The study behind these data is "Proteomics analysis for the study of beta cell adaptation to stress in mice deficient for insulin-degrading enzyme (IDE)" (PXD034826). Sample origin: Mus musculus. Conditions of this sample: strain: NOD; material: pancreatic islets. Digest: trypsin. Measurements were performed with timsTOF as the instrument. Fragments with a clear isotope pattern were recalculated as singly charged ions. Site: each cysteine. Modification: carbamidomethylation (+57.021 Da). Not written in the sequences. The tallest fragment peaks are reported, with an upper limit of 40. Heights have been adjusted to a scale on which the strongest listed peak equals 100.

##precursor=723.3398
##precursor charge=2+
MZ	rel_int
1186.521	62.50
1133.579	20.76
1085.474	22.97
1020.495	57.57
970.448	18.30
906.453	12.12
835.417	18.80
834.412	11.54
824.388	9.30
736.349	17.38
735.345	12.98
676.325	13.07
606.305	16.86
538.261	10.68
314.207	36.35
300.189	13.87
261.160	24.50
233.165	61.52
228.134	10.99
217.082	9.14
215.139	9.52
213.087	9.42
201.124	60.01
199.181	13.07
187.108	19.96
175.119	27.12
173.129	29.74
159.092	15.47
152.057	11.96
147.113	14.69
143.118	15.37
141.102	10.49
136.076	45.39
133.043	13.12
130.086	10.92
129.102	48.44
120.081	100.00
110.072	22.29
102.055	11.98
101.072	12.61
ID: FITDCTGLFSER
Confidence: 0.90
PTMs: only the fixed ones | Backbone bonds with an ion: 3 of 11 | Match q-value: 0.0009 | Protein match: E3 UFM1-protein ligase 1 (Ufl1, Q8CCJ3) | Protein positions: 368-379 | Protein's organism: Mus musculus | Observed mass: 1444.665 Da
Identified fragments:
| m/z | ion |
|---|---|
| 120.081 | immonium F |
| 233.165 | a2 |
| 175.119 | y1 |
| 261.160 | b2 |
| 133.043 | immonium C(cam) |
| 102.055 | immonium E |
| 538.261 | y4 |